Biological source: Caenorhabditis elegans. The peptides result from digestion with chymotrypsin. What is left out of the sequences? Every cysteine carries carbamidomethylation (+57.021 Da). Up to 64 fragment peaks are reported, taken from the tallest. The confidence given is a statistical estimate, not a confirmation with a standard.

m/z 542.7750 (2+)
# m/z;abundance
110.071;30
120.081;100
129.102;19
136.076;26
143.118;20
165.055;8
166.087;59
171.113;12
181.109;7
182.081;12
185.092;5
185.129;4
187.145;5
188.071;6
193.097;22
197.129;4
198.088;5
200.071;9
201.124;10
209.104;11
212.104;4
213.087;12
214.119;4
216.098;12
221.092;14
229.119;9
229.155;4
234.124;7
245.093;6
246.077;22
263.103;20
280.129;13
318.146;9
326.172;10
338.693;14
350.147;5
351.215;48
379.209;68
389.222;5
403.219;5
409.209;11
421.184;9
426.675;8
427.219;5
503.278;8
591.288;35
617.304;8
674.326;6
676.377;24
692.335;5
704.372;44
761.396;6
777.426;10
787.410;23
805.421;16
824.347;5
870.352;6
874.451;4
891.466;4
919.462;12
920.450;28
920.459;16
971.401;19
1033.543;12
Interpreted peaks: 166.087 y1 +F; 280.129 y2 +N; 171.113 b2 +GL; 379.209 b4 +AH; 591.288 b6 +PD; 704.372 b7 +L; 805.421 b8 +T; 403.219 b8 2+; 919.462 b9 +N; 263.103 y2-NH3; 787.410 b8-H2O; 143.118 a2; 351.215 a4; 676.377 a7; 777.426 a8; 891.466 a9; 181.109 internal AH-CO; 185.092 internal PD-CO; 185.129 internal LA; 198.088 internal TN-H2O; 201.124 internal DL-CO; 209.104 internal AH; 213.087 internal PD; 216.098 internal TN; 229.119 internal DL; 326.172 internal PDL; 350.147 internal HPD; 421.184 internal AHPD; 427.219 internal PDLT; 110.071 H immonium; 120.081 F immonium
Best candidate: GLAHPDLTNF
Estimated confidence: confident, 99%
Calculated monoisotopic mass: 1083.5349 Da
Intensity explained: 65%
Backbone bonds with an ion: 6 of 9
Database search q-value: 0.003
Source protein: Nucleolar protein 56 (nol-56, Q21276)
Taxon: Caenorhabditis elegans
Order not fixed by the main ion series: G1-L2, A3-H4, P5-D6